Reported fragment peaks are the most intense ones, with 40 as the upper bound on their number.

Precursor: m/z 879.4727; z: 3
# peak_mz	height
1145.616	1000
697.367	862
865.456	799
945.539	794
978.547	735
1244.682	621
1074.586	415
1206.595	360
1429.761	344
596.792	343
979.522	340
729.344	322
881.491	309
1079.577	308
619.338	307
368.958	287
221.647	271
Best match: SPRPTSAPAITQGQVAEGGVLDASAKK
Probability: 0.90
Mods: none | Precursor neutral mass: 2635.396 Da | Residues whose order the peaks leave open: S1-A7, P8-A9, G13-Q14, G18-L21, D22-K27
Annotated peaks: y12 at 1145.616; b7 at 697.367; b9 at 865.456; y10 at 945.539; b10 at 978.547; y13 at 1244.682; y11 at 1074.586; y15 at 1429.761; b11 at 1079.577; y6 at 619.338

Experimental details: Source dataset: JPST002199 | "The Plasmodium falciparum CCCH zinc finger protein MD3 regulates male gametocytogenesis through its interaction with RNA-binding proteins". The sample: organism: Plasmodium falciparum. Digestion: trypsin. Fragmentation was carried out by HCD.